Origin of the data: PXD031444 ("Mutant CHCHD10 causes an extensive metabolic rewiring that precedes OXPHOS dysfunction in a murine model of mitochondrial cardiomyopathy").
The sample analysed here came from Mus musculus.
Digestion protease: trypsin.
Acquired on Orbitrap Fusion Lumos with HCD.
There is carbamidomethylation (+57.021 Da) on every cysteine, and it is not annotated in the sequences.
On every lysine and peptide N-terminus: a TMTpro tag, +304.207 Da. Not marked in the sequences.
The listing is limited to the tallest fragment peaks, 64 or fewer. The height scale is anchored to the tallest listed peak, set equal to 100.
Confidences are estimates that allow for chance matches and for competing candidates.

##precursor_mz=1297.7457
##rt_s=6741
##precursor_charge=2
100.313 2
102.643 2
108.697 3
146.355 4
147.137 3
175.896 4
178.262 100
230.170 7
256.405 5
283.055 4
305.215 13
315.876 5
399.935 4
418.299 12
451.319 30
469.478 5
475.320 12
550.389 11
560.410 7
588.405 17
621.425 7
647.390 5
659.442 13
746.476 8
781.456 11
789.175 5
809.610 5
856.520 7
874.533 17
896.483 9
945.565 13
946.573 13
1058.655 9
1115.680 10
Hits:
  IGIASQALGIAQASLDCAVK - 99%
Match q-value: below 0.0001; Organism: Mus musculus; Observed mass: 2593.477 Da; Residues the ladder does not order: I10-L15
Assigned peaks: {"451.319": "y1 +K", "550.389": "y2 +V", "621.425": "y3 +A", "781.456": "y4 +C", "896.483": "y5 +D", "418.299": "b1 +I", "475.320": "b2 +G", "588.405": "b3 +I", "659.442": "b4 +A", "746.476": "b5 +S", "874.533": "b6 +Q", "945.565": "b7 +A", "1058.655": "b8 +L", "1115.680": "b9 +G", "856.520": "b6-18", "560.410": "a3", "305.215": "cleaved tag", "946.573": "b7 M+1"}